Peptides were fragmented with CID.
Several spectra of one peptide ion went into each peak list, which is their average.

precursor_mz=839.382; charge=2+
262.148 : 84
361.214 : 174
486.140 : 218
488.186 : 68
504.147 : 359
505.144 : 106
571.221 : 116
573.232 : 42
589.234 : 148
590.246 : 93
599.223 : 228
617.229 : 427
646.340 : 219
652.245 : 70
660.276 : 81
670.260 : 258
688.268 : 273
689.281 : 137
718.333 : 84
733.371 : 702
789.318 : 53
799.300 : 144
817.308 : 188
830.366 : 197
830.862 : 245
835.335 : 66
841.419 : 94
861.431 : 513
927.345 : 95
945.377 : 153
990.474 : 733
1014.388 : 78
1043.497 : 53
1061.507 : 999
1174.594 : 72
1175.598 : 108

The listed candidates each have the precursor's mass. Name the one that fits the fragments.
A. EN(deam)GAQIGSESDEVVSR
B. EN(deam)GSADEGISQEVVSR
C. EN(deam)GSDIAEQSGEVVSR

Option C.

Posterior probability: 0.99
Identified fragments: {"y2": 262.148, "y3": 361.214, "b5-H2O": 486.140, "b5": 504.147, "b5 isotope": 505.144, "a6": 589.234, "a6 isotope": 590.246, "b6-H2O": 599.223, "b6": 617.229, "y6": 646.340, "a7": 660.276, "b7-H2O": 670.260, "b7": 688.268, "b7 isotope": 689.281, "y7": 733.371, "a8": 789.318, "b8-H2O": 799.300, "b8": 817.308, "parent-H2O++": 830.366, "parent-NH3++": 830.862, "y8": 861.431, "b9-H2O": 927.345, "b9": 945.377, "y9": 990.474, "b10-H2O": 1014.388, "y10-H2O": 1043.497, "y10": 1061.507, "y11": 1174.594}